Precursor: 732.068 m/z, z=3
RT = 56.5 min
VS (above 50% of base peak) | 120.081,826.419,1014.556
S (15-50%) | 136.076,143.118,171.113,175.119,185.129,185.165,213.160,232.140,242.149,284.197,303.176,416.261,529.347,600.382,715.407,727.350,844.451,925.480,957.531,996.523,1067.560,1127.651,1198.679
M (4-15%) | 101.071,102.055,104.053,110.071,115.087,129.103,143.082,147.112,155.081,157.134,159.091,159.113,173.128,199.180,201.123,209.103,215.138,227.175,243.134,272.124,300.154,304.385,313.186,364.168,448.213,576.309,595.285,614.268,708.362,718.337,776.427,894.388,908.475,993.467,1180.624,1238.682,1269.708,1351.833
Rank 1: AHAYNGLVVAALGLEDALLAGR (0.99)
Mods: none; Theoretical neutral mass: 2193.1906 Da; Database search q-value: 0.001
Peak labels: {"175.12": "y1", "232.14": "y2", "303.18": "y3", "416.26": "y4", "529.35": "y5", "600.38": "y6", "715.41": "y7", "844.45": "y8", "957.53": "y9", "1014.56": "y10", "1198.68": "y12", "1269.71": "y13", "209.10": "b2", "614.27": "b6", "727.35": "b7", "826.42": "b8", "925.48": "b9", "996.52": "b10", "1067.56": "b11", "115.09": "int AA-CO", "143.08": "int AA", "143.12": "int GL-CO", "157.13": "int AL-CO", "171.11": "int GL", "185.13": "int AL", "185.17": "int LV-CO", "199.18": "int LL-CO", "213.16": "int LV", "215.14": "int LE-CO", "227.18": "int LL", "242.15": "int VAA", "243.13": "int LE", "284.20": "int LGL", "300.15": "int GLE", "313.19": "int AALG", "102.06": "immonium E", "110.07": "immonium H", "136.08": "immonium Y"}

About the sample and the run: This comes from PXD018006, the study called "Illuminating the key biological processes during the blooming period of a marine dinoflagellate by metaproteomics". The sample analysed here came from Prorocentrum donghaiense. Conditions of this sample: material: cells (field phytoplankton); setting: coastal sea, dinoflagellate bloom area; extract: tryptic peptides, high-pH reversed-phase fraction. Proteolysis was carried out with trypsin. The measurements used Q Exactive HF as the mass spectrometer and HCD for fragmentation.